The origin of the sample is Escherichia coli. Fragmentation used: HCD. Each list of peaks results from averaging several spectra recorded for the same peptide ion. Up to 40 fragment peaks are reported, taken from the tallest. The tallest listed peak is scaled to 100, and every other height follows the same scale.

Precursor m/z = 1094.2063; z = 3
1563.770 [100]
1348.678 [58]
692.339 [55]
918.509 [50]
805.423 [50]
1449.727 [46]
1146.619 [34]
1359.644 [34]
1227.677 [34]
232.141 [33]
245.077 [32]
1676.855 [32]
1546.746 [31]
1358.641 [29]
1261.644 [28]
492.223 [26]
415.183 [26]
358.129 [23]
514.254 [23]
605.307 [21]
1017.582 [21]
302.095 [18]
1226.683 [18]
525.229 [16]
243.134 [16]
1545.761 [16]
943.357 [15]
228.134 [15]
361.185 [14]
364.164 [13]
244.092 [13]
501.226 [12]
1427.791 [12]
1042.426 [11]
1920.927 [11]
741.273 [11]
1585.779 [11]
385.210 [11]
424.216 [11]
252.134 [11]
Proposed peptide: WYGQQ(+0.98)AVEKGLVDEINTSDEVILSLMEGR
Est. probability: 50%
Runners-up: WYGQ(+0.98)QAVEKGLVDEINTSDEVILSLMEGR, 40%; WYGQQAVEKGLVDEIN(+0.98)TSDEVILSLMEGR, 5%
Protein: Probable protease SohB (sohB, P0AG14)
What each peak is (top candidate):
| m/z | ion |
|---|---|
| 228.13 | internal-IN |
| 232.14 | y_2 |
| 243.13 | internal-EI |
| 245.08 | internal-DE |
| 361.19 | y_3 |
| 385.21 | internal-GLVD |
| 492.22 | y_4 |
| 605.31 | y_5 |
| 692.34 | y_6 |
| 805.42 | y_7 |
| 918.51 | y_8 |
| 1017.58 | y_9 |
| 1146.62 | y_10 |
| 1348.68 | y_12 |
| 1449.73 | y_13 |
| 1545.76 | y_14-18 |
| 1546.75 | y_14-17 |
| 1563.77 | y_14 |
| 1676.86 | y_15 |
| 1920.93 | y_17 |